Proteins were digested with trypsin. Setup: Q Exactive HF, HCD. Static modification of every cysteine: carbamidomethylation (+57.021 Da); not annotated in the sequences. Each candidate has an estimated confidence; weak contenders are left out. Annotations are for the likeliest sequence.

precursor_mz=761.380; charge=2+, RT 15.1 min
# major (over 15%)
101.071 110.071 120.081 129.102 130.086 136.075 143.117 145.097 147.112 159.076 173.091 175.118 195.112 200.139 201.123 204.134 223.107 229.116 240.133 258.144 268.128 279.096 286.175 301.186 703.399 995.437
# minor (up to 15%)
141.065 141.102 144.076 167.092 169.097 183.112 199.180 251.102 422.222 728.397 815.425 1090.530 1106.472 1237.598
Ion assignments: nothing assigned
Candidate sequences: not identified
Observed mass: 1520.745 Da